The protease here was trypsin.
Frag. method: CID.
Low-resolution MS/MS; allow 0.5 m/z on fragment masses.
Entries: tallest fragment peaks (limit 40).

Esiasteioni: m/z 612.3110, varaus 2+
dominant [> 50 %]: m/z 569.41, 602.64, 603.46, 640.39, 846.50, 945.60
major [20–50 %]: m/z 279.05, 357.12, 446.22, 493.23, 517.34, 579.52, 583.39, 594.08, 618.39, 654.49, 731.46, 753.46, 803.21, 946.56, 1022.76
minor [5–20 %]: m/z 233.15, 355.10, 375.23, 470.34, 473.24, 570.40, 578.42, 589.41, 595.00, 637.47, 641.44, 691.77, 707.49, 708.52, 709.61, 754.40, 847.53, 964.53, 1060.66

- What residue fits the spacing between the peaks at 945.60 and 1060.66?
  With a residue mass of 115.03, aspartate (D) matches the gap of 115.06.

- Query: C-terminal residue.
  It is lysine (K).

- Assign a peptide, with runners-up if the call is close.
  YDVDLTAADLK
Confidence: firm
Other contenders: -

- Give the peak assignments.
  279.05 is b2 | 375.23 is y3 | 446.22 is y4 | 473.24 is y9++ | 493.23 is b4 | 517.34 is y5 | 618.39 is y6 | 707.49 is b6 | 731.46 is y7 | 846.50 is y8 | 847.53 is y8 isotope | 945.60 is y9 | 946.56 is y9 isotope | 964.53 is b9 | 1060.66 is y10

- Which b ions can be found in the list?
  b2, b4, b6 and b9.

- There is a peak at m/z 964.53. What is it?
  m/z 964.53 represents b9, namely the first 9 residues (YDVDLTAAD), charge 1+.